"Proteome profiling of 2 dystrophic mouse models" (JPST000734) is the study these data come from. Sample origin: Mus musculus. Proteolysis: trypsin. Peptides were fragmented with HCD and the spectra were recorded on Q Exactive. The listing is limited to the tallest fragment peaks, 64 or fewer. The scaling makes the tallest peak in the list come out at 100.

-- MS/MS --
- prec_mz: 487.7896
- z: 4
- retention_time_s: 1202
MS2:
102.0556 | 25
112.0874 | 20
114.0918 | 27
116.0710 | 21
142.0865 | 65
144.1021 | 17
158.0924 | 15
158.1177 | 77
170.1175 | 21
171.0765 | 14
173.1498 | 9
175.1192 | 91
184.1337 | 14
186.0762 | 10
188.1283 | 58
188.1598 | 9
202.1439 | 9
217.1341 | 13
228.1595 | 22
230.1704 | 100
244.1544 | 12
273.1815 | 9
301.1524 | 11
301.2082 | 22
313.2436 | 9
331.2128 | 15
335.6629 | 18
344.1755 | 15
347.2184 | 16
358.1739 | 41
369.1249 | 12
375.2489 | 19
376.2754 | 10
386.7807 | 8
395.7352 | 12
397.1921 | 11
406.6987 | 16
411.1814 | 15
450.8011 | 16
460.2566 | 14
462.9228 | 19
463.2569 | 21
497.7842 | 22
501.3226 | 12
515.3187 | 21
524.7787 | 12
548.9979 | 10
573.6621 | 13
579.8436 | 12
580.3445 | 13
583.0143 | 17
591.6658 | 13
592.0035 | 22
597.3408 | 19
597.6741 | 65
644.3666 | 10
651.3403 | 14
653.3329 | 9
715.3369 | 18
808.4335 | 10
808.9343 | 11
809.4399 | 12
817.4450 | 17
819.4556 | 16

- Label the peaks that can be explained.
  Imm-E 102.0556, Imm-R-NH3 112.0874, y1-NH3 158.0924, y1 175.1192, whole tag 230.1704, b1 301.2082, y3²⁺ 331.2128, y4²⁺ 395.7352, b4²⁺ 450.8011, y5²⁺ 460.2566, b5²⁺ 515.3187, y6²⁺ 524.7787, b8³⁺ 548.9979, b6²⁺ 579.8436, b6²⁺+i 580.3445, b7²⁺ 644.3666

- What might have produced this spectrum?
  [TMT6plex]-ALK[TMT6plex]EEEEK[TMT6plex]ER
Estimated confidence: 99%
Alternatives: none in contention

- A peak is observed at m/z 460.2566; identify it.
  Assignment for m/z 460.2566: y5²⁺, i.e. the last 5 residues (EEKER), charge 2+.

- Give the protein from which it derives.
  Ribonucleoside-diphosphate reductase large subunit (Rrm1, P07742), residues 763 to 772.

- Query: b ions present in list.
  b1, b4, b5, b6, b7 and b8.